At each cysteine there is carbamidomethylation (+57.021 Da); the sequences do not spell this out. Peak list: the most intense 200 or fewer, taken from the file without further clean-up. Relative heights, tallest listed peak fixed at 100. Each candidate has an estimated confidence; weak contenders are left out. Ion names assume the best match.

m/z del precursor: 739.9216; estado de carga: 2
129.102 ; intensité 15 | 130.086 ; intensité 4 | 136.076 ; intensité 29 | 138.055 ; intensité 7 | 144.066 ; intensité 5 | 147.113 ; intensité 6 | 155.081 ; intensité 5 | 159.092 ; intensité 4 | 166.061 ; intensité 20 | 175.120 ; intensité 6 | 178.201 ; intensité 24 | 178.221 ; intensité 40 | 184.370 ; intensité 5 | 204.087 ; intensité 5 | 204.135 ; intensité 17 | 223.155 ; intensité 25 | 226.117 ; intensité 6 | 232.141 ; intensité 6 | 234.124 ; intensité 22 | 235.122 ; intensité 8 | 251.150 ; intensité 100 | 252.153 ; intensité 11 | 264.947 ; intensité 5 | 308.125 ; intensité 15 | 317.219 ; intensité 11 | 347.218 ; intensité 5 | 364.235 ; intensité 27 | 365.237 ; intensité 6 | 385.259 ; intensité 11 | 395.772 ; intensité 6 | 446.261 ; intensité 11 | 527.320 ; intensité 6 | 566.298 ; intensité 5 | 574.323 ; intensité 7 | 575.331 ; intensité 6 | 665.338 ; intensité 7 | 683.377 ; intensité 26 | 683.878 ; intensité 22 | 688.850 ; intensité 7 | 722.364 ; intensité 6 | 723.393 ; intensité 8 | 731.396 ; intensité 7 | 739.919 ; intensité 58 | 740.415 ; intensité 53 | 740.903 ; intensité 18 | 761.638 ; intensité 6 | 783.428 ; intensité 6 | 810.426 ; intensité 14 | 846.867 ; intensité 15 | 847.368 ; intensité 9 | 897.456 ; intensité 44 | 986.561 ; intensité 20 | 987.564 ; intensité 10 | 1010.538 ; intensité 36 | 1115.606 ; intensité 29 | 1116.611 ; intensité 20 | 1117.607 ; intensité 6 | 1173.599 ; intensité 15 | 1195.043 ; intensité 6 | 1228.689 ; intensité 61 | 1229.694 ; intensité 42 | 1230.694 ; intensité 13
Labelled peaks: 147.113 (y1), 204.135 (y2), 317.219 (y3), 446.261 (y4), 574.323 (y5), 986.561 (y9), 1115.606 (y10), 1228.689 (y11), 683.377 (y12^2), 251.150 (b2), 364.235 (b3), 129.102 (y1-H2O), 130.086 (y1-NH3), 223.155 (a2), 739.919 (parent^2), 252.153 (b2+i), 365.237 (b3+i), 683.878 (y12^2+i), 740.415 (parent^2+i), 987.564 (y9+i), 1116.611 (y10+i), 1117.607 (y10+2i), 1229.694 (y11+i), 1230.694 (y11+2i)
Proposed sequence: LHLEGNKLQELGK
Probability: 0.99
Mass error: +2.3 ppm
Backbone bonds with an ion: 9 of 12
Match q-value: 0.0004
Order not fixed by the main ion series: G5-L8
Probably co-isolated: SGYYLSSNSHPLR/2 at m/z 740.86, with 175.120 (y1), 308.125 (b3), 385.259 (y3), 723.393 (y6), 810.426 (y7), 897.456 (y8), 1010.538 (y9), 1173.599 (y10)

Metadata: The sample was prepared from Macaca mulatta. Sample conditions: material: depleted plasma; health: cortical injury of primary motor cortex; time: 14 days after injury (before second infusion). Enzymatic digestion was performed using trypsin. These are HCD spectra acquired on Orbitrap Fusion Lumos.